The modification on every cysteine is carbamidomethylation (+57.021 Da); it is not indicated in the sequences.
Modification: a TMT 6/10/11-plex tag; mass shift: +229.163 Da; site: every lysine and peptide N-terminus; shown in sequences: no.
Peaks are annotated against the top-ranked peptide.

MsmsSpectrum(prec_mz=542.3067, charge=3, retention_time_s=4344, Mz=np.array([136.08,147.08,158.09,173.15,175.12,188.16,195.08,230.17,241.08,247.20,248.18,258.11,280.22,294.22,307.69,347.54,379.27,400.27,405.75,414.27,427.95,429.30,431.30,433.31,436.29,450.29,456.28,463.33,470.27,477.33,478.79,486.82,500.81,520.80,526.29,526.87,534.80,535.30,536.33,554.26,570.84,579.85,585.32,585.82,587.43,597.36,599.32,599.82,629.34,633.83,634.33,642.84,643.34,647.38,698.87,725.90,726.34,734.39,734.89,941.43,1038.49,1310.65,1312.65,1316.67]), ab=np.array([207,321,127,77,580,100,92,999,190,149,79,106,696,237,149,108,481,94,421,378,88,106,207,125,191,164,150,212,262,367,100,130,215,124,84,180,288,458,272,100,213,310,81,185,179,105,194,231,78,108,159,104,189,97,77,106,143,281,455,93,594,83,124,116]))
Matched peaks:
136.08  immonium Y
158.09  y1-NH3
175.12  y1
230.17  intact tag
294.22  b1^2
450.29  b4^2
500.81  b5^2
536.33  b6^2
554.26  y4
570.84  b7-H2O^2
579.85  b7^2
587.43  b1
725.90  b9^2
726.34  y6
941.43  y8
1038.49  y9
Candidate: KPSQTASYER
Conf.: firm, 99%
Calculated mass: 1623.8986 Da | Error: -0.2 ppm | Matched intensity: 33% | Backbone bonds with an ion: 7 of 9 | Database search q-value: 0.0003 | Species: Homo sapiens | Observed mass: 1623.898 Da

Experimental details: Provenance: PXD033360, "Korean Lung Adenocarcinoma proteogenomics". Species: Homo sapiens. Experimental condition: material: lung tissue; clinical group: never-smoker lung adenocarcinoma without EGFR or ALK alteration; extract: tryptic peptides, high-pH reversed-phase fraction, global proteome; fraction: 6. The protease here was trypsin. Spectra were recorded on Q Exactive using HCD fragmentation.